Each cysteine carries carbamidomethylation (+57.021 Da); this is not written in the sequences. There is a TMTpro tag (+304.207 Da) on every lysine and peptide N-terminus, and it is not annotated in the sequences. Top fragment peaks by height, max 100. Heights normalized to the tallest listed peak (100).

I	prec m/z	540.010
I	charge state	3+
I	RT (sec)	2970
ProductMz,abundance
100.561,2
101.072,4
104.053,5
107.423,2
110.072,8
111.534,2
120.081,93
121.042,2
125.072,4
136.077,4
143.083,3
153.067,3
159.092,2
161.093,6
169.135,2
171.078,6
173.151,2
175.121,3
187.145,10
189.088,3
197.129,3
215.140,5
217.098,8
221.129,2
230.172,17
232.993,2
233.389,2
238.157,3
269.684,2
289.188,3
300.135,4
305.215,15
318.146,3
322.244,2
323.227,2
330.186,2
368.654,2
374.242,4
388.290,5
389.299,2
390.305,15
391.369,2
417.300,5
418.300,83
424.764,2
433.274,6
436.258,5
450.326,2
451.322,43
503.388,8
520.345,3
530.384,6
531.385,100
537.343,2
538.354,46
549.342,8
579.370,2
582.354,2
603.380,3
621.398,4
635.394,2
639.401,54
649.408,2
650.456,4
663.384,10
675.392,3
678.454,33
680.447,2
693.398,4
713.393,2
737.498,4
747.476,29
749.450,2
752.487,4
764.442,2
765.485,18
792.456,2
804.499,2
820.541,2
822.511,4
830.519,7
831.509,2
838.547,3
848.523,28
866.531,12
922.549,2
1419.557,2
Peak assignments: 120.081 [immonium F], 161.093 [int(ST-28)], 171.078 [int(ST-18)], 187.145 [int(TI-28)], 189.088 [int(ST)], 197.129 [int(TI-18)], 215.140 [int(TI)], 269.684 [y2^2], 305.215 [intact tag], 390.305 [a1], 418.300 [b1], 451.322 [y1], 503.388 [a2], 520.345 [y2-18], 531.385 [b2], 538.354 [y2], 621.398 [y3-18], 639.401 [y3], 650.456 [a3], 678.454 [b3], 747.476 [b4-18], 752.487 [y4], 765.485 [b4], 848.523 [b5-18], 866.531 [b5], 922.549 [y6-18]
Leading candidate: LIFSTITSK
Chance of being right: 0.99
Mods: only the fixed ones; Calculated monoisotopic mass: 1616.9998 Da; Share of listed intensity explained: 75%; Cleavages seen: 8 of 8; Protein match: 26S proteasome regulatory subunit 6B (Psmc4, P54775); Taxon: Mus musculus; Precursor neutral mass: 1617.008 Da; Order taken from the database: none

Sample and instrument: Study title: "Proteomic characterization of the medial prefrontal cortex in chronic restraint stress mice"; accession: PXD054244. Source species: Mus musculus. Sample conditions: material: medial prefrontal cortex. Protein digestion was performed with trypsin. Spectra from Orbitrap Fusion Lumos.